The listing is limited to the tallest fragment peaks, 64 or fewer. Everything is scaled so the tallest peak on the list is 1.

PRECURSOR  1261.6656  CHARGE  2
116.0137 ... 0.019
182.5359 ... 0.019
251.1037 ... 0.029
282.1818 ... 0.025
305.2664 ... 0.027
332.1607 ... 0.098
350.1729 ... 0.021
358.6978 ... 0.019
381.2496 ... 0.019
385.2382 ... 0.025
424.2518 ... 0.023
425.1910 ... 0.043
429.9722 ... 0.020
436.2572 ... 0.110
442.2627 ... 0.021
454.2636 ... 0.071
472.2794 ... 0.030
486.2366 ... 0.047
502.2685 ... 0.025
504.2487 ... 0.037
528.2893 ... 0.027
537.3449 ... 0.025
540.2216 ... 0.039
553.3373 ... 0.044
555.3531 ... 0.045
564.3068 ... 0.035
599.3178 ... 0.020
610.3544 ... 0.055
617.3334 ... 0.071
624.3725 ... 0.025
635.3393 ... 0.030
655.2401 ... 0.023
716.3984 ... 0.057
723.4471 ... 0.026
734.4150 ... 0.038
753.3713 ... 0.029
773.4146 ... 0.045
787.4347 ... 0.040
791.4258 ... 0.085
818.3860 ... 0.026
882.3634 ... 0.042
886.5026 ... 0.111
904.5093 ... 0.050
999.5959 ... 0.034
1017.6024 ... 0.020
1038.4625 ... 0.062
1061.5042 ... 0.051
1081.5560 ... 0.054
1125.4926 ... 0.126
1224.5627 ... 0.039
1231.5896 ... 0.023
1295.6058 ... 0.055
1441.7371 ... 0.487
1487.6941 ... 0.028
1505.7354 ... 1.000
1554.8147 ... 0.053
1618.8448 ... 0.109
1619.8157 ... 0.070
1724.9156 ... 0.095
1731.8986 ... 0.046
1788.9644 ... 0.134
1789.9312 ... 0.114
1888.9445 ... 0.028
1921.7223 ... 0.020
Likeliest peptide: YSVLTAVGLLPIAVSGVNIDDM[Oxidation]MK - uncertain, 50%; alternatively YSVLTAVGLLPIAVSGVNIDDMM[Oxidation]K - uncertain, 50%
The fragments leave the site open.
Species: Bacillus subtilis
Peaks accounted for for the leading candidate: {"1505.7354": "y(14)+", "1441.7371": "y(14)-CH4SO+", "1125.4926": "y(10)+", "886.5026": "b(9)-H2O+", "1618.8448": "y(15)+", "332.1607": "b(3)-H2O+", "791.4258": "b(8)+", "617.3334": "b(6)-H2O+", "1038.4625": "y(9)+", "716.3984": "b(7)-H2O+", "1295.6058": "y(12)+", "1554.8147": "y(15)-CH4SO+", "904.5093": "b(9)+", "1731.8986": "y(16)+", "773.4146": "b(8)-H2O+", "425.1910": "y(3)+", "882.3634": "y(7)+", "1224.5627": "y(11)+", "540.2216": "y(4)+", "734.4150": "b(7)+", "564.3068": "b(5)+", "999.5959": "b(10)-H2O+", "635.3393": "b(6)+", "753.3713": "y(14)++", "251.1037": "b(2)+", "1487.6941": "y(14)-H2O+", "282.1818": "internal PIA", "655.2401": "y(5)+", "350.1729": "b(3)+", "1017.6024": "b(10)+", "381.2496": "internal GLLP"}

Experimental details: Sample organism: Bacillus subtilis subsp. subtilis str. 168. Conditions of this sample: strain: 168. The proteins were cleaved with trypsin. Spectra from Q Exactive.